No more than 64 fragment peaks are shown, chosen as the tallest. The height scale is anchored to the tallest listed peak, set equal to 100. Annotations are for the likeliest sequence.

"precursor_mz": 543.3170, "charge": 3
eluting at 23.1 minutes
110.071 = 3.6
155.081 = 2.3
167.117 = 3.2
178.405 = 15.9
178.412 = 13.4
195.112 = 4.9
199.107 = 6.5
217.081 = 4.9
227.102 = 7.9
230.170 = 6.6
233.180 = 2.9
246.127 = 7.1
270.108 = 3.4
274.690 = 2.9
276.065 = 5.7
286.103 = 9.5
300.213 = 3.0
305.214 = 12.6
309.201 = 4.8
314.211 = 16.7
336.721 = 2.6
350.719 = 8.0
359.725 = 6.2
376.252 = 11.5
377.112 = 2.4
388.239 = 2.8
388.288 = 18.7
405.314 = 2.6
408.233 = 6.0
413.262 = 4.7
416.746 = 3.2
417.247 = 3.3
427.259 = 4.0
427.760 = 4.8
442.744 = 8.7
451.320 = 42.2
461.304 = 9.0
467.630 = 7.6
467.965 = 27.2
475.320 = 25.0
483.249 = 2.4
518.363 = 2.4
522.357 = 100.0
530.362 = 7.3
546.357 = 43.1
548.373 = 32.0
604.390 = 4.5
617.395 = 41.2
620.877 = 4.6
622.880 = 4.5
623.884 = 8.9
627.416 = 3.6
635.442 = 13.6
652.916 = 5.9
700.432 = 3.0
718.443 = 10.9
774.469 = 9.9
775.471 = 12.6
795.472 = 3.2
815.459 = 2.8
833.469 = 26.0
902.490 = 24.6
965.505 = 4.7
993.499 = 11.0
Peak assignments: 451.320 = y1, 522.357 = y2, 635.442 = y3, 795.472 = y4, 376.252 = b1, 475.320 = b2, 546.357 = b3, 617.395 = b4, 718.443 = b5, 833.469 = b6, 993.499 = b7, 700.432 = b5-H2O, 815.459 = b6-H2O, 518.363 = a3, 965.505 = a7, 217.081 = int. TD, 276.065 = int. DC(cam), 377.112 = int. TDC(cam), 305.214 = intact tag
Matches:
* (tmtpro)-AVAATDC(cam)IAK(tmtpro), near certain
Mods: a TMTpro tag on the N-terminus, carbamidomethylation on C7 and a TMTpro tag on K10 | Elemental formula: C58[13C]14H124N14[15N]4O21S | Monoisotopic mass: 1626.9260 Da | Precursor error: +1.9 ppm | Intensity explained: 51% | Bond coverage: 9 of 9 | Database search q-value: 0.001 | Protein: Alpha-2-HS-glycoprotein (AHSG, P12763) | Protein's organism: Bos taurus

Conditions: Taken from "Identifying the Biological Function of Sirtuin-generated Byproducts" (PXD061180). Source organism: Homo sapiens. The sample: strain: HCT116; material: cell lysate; extract: soluble fraction after 48-58 °C heat gradient; multiplexed treatments: water control, O-acetyl-ADP-ribose, ADP-ribose, nicotinamide, NAD, AMP (1 mM each). Protein digestion was performed with trypsin. Fragmentation: HCD; instrument: Orbitrap Fusion Lumos.